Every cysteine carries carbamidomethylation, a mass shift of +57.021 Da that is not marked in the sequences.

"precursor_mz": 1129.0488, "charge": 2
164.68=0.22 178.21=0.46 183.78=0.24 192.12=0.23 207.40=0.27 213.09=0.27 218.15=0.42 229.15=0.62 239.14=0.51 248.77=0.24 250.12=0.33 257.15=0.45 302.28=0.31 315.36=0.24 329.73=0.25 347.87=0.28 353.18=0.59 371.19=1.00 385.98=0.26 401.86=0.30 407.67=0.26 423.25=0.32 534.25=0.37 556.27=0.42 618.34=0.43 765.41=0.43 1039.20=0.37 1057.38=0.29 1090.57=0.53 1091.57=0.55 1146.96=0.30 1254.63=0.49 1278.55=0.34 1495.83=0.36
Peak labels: internal-PD at 213.09, y2 at 218.15, a2 at 229.15, b2-H2O at 239.14, b2 at 257.15, b3-H2O at 353.18, b3 at 371.19, b4 at 534.25, y6 at 618.34, y7 at 765.41, y10 at 1090.57, y10 13C at 1091.57
Top candidate: [+42.0106]-TINYINENYPDIFTIADAK
Conf.: uncertain, 40%
Also possible: none in contention

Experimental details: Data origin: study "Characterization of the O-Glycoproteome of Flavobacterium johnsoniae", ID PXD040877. Sample origin: Flavobacterium johnsoniae UW101. The sample: strain: UW101; material: soluble fraction; extract: SDS-PAGE gel bands, trypsin digest. Proteins were cut into peptides with trypsin. These spectra were measured on Orbitrap Fusion Lumos.